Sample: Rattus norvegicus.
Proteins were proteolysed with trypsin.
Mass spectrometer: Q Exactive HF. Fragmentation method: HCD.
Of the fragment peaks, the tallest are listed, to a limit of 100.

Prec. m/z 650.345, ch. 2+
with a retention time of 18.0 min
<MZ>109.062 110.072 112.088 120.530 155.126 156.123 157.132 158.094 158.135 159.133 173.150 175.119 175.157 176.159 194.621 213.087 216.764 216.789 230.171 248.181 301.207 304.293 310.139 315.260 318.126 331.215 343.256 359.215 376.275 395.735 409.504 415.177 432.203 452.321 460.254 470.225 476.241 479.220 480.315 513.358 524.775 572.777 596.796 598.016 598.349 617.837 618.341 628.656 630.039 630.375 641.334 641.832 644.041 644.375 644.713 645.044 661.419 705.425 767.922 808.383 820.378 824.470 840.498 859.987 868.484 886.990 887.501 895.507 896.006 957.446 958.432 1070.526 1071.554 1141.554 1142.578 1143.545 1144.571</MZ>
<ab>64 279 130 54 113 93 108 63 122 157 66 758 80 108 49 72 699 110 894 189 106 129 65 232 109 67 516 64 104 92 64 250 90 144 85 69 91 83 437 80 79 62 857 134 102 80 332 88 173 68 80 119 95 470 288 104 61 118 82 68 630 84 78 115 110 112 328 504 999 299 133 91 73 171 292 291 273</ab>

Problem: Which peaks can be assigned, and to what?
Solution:
- 175.12: y1
- 432.20: y3
- 820.38: y6
- 957.45: y7
- 479.22: y7++
- 343.26: b1
- 480.32: b2
- 705.43: b4
- 868.48: b5
- 158.09: y1-NH3
- 318.13: y2-NH3
- 415.18: y3-NH3
- 315.26: a1
- 452.32: a2
- 840.50: a5
- 641.83: precursor-NH3++
- 110.07: H immonium
- 112.09: R-NH3 immonium
- 230.17: cleaved tag

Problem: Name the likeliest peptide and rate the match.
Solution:
  [+229.1629]-LHPQYPC[+57.0215]R	0.95

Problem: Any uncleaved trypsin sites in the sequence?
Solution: None were missed.

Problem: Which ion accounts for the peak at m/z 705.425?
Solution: m/z 705.425 represents b4, namely the first 4 residues (LHPQ), charge 1+.